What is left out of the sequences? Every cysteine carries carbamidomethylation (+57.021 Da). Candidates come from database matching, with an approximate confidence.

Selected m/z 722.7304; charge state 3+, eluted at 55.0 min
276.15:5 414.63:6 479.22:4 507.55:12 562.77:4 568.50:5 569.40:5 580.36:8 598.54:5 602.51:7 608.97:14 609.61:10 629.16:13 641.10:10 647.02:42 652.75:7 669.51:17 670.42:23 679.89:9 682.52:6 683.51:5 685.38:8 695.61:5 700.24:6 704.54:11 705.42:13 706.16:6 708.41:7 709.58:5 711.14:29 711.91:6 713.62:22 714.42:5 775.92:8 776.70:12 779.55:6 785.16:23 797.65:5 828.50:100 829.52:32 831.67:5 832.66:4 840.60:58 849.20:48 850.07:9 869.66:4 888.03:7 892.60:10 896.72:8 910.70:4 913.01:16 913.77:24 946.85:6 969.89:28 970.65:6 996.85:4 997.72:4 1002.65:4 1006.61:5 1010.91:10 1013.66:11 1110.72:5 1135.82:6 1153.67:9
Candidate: EVLKQQALNEGKPENIVEK (high)
Modified residues: none
Elemental formula: C94H160N26O32
Precursor error: +0.1 ppm
Share of listed intensity explained: 51%
Cleavages seen: 13 of 18
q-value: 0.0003
Protein's organism: Staphylococcus aureus
Annotation: 276.15 y(2), 507.55 y(9)++, 580.36 b(5)-H2O, 598.54 b(5), 602.51 y(5), 629.16 y(11)++, 647.02 y(17)+++, 679.89 y(18)+++, 685.38 y(12)++, 708.41 b(6)-H2O, 785.16 y(14)++, 828.50 y(7), 829.52 y(7) iso1, 849.20 y(15)++, 892.60 b(8)-H2O, 896.72 b(16)++, 910.70 b(8), 913.01 y(16)++, 969.89 y(17)++, 1006.61 b(9)-H2O, 1010.91 b(18)++, 1013.66 y(9), 1153.67 b(10)

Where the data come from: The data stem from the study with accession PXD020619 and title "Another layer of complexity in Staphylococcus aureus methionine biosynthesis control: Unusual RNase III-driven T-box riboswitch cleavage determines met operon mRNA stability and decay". Species of origin: Staphylococcus aureus subsp. aureus str. Newman. Digest: trypsin. MS2 fragmentation method: CID. Fragment masses are of low resolution, good to about 0.5 m/z.